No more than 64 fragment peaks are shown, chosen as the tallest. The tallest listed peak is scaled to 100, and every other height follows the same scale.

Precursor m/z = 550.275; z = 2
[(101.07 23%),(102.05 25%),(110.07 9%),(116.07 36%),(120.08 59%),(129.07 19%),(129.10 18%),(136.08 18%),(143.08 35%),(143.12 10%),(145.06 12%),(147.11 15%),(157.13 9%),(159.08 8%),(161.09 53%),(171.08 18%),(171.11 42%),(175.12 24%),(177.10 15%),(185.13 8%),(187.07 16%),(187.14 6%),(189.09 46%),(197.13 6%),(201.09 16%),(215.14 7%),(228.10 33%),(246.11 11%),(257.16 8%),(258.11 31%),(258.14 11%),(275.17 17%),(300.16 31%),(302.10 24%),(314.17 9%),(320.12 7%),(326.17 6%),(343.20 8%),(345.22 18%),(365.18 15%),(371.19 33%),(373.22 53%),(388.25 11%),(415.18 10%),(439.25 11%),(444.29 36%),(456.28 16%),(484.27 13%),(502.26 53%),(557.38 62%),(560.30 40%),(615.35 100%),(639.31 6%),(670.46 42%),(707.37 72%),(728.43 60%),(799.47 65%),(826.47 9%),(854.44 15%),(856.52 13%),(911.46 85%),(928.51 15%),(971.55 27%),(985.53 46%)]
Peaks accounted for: 147.11 = y1 +K; 275.17 = y2 +Q; 388.25 = y3 +I; 560.30 = y5 +GD; 707.37 = y6 +F; 854.44 = y7 +F; 911.46 = y8 +G; 189.09 = b2 +ST; 246.11 = b3 +G; 129.10 = y1-H2O; 257.16 = y2-H2O; 258.14 = y2-NH3; 171.08 = b2-H2O; 228.10 = b3-H2O; 161.09 = a2; 320.12 = int(FGD); 101.07 = Q immonium; 120.08 = F immonium
Proposed sequence: STGFFGDIQK
ID confidence: 0.99
Runners-up: none found
Mods: none
Elemental formula: C50H74N12O16
Monoisotopic mass: 1098.5346 Da
Backbone bonds with an ion: 7 of 9
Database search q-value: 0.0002
Precursor neutral mass: 1098.535 Da
Order not shown by the fragments: S1-T2, G6-D7
Apparently also in the isolation window: LGEALLEPTR/2 at m/z 549.81, with 171.11 = b2; 175.12 = y1; 300.16 = b3; 371.19 = b4; 373.22 = y3; 502.26 = y4; 615.35 = y5; 728.43 = y6; 928.51 = y8; 985.53 = y9

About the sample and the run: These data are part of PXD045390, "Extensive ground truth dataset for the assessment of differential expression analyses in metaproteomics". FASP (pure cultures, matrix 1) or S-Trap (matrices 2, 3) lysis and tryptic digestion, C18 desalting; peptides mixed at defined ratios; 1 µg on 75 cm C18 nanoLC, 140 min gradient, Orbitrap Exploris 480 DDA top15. The peptides come from proteins digested with trypsin. Run on Orbitrap Exploris 480, fragmented with HCD.